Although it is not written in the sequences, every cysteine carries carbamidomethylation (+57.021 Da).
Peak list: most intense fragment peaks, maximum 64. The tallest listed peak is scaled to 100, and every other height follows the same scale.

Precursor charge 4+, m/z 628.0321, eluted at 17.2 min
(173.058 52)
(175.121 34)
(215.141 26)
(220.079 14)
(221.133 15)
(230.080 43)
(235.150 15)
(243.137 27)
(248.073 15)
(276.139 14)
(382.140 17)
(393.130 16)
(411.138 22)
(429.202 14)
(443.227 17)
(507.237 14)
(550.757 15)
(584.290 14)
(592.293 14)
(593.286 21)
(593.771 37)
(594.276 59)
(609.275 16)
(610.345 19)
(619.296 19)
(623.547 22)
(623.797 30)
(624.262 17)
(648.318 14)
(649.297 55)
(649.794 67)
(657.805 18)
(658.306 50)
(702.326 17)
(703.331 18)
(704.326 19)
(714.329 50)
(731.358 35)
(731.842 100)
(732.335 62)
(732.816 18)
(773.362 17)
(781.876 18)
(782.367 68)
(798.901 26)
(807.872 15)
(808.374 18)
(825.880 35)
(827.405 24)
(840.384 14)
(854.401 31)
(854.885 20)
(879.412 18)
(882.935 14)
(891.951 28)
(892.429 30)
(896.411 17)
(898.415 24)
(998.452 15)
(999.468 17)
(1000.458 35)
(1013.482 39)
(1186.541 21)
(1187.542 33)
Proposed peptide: CSYVGCGESQVDHSTIHSQETK
Probability correct: 0.60
Runners-up: none
Fragment matches:
592.293: y5
584.290: y10(2+)
798.901: y14(2+)
1000.458: y18(2+)
248.073: b2
411.138: b3
1013.482: y9-NH3
854.401: y15-H2O(2+)
854.885: y15-NH3(2+)
882.935: y16-H2O(2+)
393.130: b3-H2O
220.079: a2

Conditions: The biological material was derived from Homo sapiens. Digestion was done with trypsin. Instrument used: Q Exactive. Fragmentation used: HCD.